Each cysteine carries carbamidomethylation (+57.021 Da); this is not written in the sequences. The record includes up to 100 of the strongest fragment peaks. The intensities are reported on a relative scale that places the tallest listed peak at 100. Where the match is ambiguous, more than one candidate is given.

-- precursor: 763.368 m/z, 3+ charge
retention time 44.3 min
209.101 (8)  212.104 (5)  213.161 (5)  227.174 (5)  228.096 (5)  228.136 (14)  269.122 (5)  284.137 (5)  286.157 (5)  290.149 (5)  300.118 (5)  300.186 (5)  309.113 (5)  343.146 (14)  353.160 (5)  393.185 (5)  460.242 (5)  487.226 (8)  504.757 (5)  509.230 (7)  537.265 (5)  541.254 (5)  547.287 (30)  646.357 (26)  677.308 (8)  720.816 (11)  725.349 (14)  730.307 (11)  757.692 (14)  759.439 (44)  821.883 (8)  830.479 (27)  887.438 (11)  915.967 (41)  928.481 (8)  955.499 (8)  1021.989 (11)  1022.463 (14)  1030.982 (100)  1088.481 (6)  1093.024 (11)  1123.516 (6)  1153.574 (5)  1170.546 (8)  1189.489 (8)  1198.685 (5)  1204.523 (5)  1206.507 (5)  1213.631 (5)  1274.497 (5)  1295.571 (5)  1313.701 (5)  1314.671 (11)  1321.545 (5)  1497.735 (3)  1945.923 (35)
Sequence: NIDDGTSDRPYSHALVSGIDR
Estimated confidence: confident, 99%
Lower-ranked matches: n/a
Elemental formula: C95H150N30O36; Calculated monoisotopic mass: 2287.0829 Da; Explained intensity: 62%; Bonds covered: 11 of 20; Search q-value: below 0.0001; Protein: 60S ribosomal protein L27 (LOC110538598, A0A060Y5Q7); Protein positions: 28-48; Precursor neutral mass: 2287.082 Da; Order not shown by the fragments: N1-I2, T6-R9, P10-S12, S17-I19, D20-R21
Ion assignments:
- y19 2+, 1030.98
- y7, 759.44
- y17 2+, 915.97
- y18, 1945.92
- y5, 547.29
- y8, 830.48
- y6, 646.36
- y19-NH3 2+, 1022.46
- prec-NH3 3+, 757.69
- b2, 228.14
- y16 2+, 887.44
- y19-H2O 2+, 1021.99
- b13-H2O 2+, 720.82
- y12, 1314.67
- b15 2+, 821.88
- internal LV, 213.16
- y2, 290.15
- b12, 1321.55

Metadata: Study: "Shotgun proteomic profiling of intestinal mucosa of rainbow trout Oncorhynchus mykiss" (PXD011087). The biological material was derived from Oncorhynchus mykiss. Sample details: material: posterior intestinal mucosa; treatment: Yersinia ruckeri biotype 2 (A7959-11) bath exposure; time: 3 days post exposure; extract: FASP tryptic digest. Protease for the digest: trypsin. Source instrument: TripleTOF 5600.